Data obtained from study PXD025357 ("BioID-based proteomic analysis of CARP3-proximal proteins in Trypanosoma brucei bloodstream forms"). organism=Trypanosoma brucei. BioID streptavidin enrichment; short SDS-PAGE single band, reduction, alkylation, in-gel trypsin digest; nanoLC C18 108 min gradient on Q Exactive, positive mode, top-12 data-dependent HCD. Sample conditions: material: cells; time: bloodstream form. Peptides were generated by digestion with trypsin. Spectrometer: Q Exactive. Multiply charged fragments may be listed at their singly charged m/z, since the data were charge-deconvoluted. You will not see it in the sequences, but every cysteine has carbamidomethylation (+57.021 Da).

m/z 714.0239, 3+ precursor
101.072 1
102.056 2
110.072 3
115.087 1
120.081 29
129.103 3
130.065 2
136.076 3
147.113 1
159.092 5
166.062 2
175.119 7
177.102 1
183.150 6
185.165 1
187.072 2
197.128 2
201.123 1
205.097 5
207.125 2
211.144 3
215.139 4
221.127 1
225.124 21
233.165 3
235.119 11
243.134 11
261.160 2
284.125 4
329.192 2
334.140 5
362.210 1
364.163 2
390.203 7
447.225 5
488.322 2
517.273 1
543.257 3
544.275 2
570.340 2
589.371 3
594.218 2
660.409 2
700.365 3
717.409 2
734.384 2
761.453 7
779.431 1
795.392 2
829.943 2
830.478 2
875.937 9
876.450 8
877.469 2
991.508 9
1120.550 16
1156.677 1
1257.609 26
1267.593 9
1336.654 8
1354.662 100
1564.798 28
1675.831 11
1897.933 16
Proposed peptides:
1. [+42.0106]-SIFGEPLPHEDDTATSLIR (confidence 99%)
Mass error: +0.7 ppm
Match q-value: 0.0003
From protein: C2 domain-containing protein (Tb07.28B13.500, Q57WH0)
Location: 2-20
Labelled peaks: 175.119 [y1] | 488.322 [y4] | 589.371 [y5] | 660.409 [y6] | 761.453 [y7] | 991.508 [y9] | 1120.550 [y10] | 1257.609 [y11] | 1354.662 [y12] | 734.384 [y13^2] | 1564.798 [y14] | 875.937 [y16^2] | 1897.933 [y17] | 243.134 [b2] | 390.203 [b3] | 447.225 [b4] | 1336.654 [y12-H2O] | 1675.831 [y15-H2O] | 225.124 [b2-H2O] | 102.056 [a1] | 215.139 [a2] | 362.210 [a3] | 177.102 [internal FG-CO] | 183.150 [internal PL-CO] | 187.072 [internal GE] | 201.123 [internal SL] | 205.097 [internal FG] | 207.125 [internal PH-CO] | 211.144 [internal PL] | 233.165 [internal IF-CO] | 235.119 [internal PH] | 261.160 [internal IF] | 284.125 [internal GEP] | 334.140 [internal FGE] | 364.163 [internal PHE] | 594.218 [internal PHEDD] | 110.072 [immonium H] | 120.081 [immonium F]